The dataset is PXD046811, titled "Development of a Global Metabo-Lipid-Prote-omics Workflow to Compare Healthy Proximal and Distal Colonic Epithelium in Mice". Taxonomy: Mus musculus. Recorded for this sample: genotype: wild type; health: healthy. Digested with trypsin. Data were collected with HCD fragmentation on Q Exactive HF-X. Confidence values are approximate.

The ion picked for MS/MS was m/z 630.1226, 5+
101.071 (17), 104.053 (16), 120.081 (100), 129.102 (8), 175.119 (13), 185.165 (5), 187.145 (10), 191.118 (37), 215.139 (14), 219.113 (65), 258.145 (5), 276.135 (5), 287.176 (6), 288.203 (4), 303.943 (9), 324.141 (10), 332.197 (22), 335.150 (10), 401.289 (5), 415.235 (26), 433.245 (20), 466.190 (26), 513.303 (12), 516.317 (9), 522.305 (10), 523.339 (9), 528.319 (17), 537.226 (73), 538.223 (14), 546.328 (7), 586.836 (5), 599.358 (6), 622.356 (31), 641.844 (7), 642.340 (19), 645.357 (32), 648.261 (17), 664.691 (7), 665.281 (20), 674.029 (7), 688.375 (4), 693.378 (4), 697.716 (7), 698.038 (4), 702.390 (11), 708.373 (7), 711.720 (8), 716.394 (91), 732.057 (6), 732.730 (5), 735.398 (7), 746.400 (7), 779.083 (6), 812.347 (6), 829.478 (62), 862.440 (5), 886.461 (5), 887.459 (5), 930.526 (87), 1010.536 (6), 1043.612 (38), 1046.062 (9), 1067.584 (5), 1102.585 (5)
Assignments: [(175.12, "y(1)"), (335.15, "y(2)"), (466.19, "y(3)"), (537.23, "y(4)"), (665.28, "y(5)"), (812.35, "y(6)"), (258.15, "b(3)"), (1010.54, "b(18)(2+)"), (674.03, "b(18)(3+)"), (711.72, "b(19)(3+)"), (779.08, "b(21)(3+)"), (648.26, "y(5)-NH3"), (415.24, "int. VIMA"), (101.07, "imm Q"), (104.05, "imm M"), (120.08, "imm F")]
Peptide: TGVLAHLEEERDLKITDVIMAFQAMC[Carbamidomethyl]R (highly likely)
Molecular formula: C135H224N38O42S3; Monoisotopic mass: 3145.5722 Da; Share of listed intensity explained: 31%; Precursor neutral mass: 3145.577 Da; Order not shown by the fragments: T1-V3, L4-V18, M20-A21